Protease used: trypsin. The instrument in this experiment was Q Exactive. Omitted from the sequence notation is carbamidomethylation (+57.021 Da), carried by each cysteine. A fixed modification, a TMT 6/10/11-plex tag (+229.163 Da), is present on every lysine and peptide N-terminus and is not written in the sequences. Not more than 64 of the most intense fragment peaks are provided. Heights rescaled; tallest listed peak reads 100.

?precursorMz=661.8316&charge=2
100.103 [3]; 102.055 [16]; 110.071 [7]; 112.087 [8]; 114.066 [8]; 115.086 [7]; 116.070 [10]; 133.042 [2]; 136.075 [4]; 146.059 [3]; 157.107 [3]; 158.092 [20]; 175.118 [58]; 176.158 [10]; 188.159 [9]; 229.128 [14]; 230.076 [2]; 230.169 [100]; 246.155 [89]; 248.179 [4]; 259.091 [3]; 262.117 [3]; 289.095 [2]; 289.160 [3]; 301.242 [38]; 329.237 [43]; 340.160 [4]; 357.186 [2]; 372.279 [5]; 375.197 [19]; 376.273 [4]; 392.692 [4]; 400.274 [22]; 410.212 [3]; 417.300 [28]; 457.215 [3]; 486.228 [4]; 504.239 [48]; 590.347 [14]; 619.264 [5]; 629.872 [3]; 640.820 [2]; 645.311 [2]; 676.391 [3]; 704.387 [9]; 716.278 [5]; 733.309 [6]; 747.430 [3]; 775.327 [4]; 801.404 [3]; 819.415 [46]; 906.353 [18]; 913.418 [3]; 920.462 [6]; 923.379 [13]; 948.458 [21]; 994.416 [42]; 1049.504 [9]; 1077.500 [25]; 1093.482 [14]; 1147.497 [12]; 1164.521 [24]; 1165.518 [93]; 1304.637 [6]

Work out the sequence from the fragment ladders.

Converting the precursor at m/z 661.8316 (2+) to neutral mass gives 1321.649 Da.

The y ladder begins at 19.018 (water plus a proton) and is read from the C-terminus:
y1 175.118: +156.100 = R
y2 246.155: +71.037 = A
y3 375.197: +129.042 = E
y4 504.239: +129.042 = E
y5 619.264: +115.025 = D
y6 733.309: +114.045 = N
y7 923.379: +190.070 = W(+3.99)
y8 994.416: +71.037 = A
Whole peptide (MH+) minus the last y ion: 328.24 = V with the terminal +229.16

Reading the b ions from the N-terminus, with a proton (1.007) as the start:
b1 329.237: +328.230 = V with the terminal +229.16
b2 400.274: +71.037 = A
b3 590.347: +190.073 = W(+3.99)
b4 704.387: +114.040 = N
b5 819.415: +115.028 = D
b6 948.458: +129.043 = E
b7 1077.500: +129.042 = E
Subtract the last b ion from the whole peptide (MH+, less water): 227.15 = a gap consistent with A + R, or L/I + N, or Q + V

The matched sequence, VAW[+3.9949]NDEEAR, has a theoretical mass of 1321.647 Da.

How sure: fairly high, 90%
Peak identities: 175.118 = y1 | 246.155 = y2 | 375.197 = y3 | 504.239 = y4 | 619.264 = y5 | 733.309 = y6 | 923.379 = y7 | 994.416 = y8 | 329.237 = b1 | 400.274 = b2 | 590.347 = b3 | 704.387 = b4 | 819.415 = b5 | 948.458 = b6 | 1077.500 = b7 | 157.107 = y1-H2O | 158.092 = y1-NH3 | 229.128 = y2-NH3 | 357.186 = y3-H2O | 486.228 = y4-H2O | 716.278 = y6-NH3 | 906.353 = y7-NH3 | 801.404 = b5-H2O | 301.242 = a1 | 372.279 = a2 | 676.391 = a4 | 920.462 = a6 | 1049.504 = a7 | 230.076 = ND internal | 259.091 = EE internal | 262.117 = AW[+3.9949] internal | 102.055 = immonium E | 112.087 = immonium R-NH3 | 230.169 = cleaved tag